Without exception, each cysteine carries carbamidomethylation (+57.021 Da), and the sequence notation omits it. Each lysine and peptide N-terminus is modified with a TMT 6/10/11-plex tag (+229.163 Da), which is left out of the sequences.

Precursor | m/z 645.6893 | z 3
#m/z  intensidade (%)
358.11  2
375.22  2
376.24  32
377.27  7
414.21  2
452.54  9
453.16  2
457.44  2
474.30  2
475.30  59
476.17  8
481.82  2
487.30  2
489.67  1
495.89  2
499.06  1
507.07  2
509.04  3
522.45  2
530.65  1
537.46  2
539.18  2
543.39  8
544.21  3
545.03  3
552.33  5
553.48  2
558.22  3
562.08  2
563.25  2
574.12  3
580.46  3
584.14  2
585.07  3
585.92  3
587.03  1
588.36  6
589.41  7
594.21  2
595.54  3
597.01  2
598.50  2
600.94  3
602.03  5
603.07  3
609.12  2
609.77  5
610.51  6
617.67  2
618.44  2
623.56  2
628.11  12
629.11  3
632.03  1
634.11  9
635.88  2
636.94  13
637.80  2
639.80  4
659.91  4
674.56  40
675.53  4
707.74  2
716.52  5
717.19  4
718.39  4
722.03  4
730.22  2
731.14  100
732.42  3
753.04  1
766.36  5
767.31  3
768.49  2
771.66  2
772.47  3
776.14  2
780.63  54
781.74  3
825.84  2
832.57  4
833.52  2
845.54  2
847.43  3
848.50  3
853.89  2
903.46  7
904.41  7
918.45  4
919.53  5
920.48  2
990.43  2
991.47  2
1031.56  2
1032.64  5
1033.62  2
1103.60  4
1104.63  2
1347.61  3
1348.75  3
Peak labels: 731.14 b_11^2 | 475.30 y_2 | 780.63 b_12^2 | 674.56 b_10^2 | 376.24 y_1 | 452.54 b_6^2 | 476.17 y_2+i | 903.46 b_6 | 377.27 y_1+i | 588.36 y_3 | 609.77 b_9^2 | 552.33 b_8^2 | 1032.64 y_7 | 1103.60 b_8 | 832.57 y_5 | 1347.61 b_10 | 1348.75 b_10+i | 772.47 b_5 | 1033.62 y_7+i | 1104.63 b_8+i | 833.52 y_5+i
Best candidate: ALENN(deam)MSLDEIVK
Est. probability: 65%
Other possibilities: ALEN(deam)NMSLDEIVK (30%)
Organism: Rattus norvegicus
Measured neutral mass: 1934.046 Da

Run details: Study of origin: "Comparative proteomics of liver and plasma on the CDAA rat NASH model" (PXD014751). The material is from Rattus norvegicus. Sample details: strain: Han Wistar (RjHan:WI); time: 12 weeks on diet; diet: CDAA and CSAA animals mixed in one TMT plex. Digestion of the proteins employed trypsin. The spectra come from Orbitrap Fusion Lumos, and fragmentation was by CID. Fragment m/z values are accurate only to about 0.5.